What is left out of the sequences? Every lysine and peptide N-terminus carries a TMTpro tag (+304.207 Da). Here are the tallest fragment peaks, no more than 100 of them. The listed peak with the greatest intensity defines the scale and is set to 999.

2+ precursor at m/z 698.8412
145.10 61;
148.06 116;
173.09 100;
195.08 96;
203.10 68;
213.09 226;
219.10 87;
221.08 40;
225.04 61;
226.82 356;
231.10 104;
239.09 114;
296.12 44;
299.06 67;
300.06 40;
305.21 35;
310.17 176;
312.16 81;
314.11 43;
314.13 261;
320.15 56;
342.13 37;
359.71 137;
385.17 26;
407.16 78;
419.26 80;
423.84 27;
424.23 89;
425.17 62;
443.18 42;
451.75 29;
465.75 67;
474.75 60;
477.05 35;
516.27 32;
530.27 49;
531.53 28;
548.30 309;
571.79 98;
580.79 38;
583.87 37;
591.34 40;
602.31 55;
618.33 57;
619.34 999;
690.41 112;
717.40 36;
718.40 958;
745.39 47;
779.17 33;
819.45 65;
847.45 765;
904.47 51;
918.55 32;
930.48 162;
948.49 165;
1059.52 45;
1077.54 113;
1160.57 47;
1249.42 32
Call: NEAVETETAE
Certainty: 0.99
Formula: C51[13C]7H94N12[15N]2O25
Theoretical neutral mass: 1395.6690 Da
Precursor mass error: -0.8 ppm
Intensity explained: 64%
Bonds covered: 9 of 9
Observed mass: 1395.668 Da
Order not shown by the fragments: none
Fragment ions:
  145.10 internal TA-CO
  148.06 y1
  173.09 internal TA
  203.10 internal ET-CO
  213.09 internal ET-H2O
  219.10 y2
  231.10 internal ET
  305.21 whole tag
  320.15 y3
  419.26 b1
  548.30 b2
  591.34 a3
  602.31 b3-NH3
  619.34 b3
  690.41 a4
  718.40 b4
  819.45 a5
  847.45 b5
  930.48 b6-H2O
  948.49 b6
  1059.52 b7-H2O
  1077.54 b7
  1160.57 b8-H2O

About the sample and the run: Enzyme: trypsin. The mass spectrometer was Orbitrap Fusion Lumos.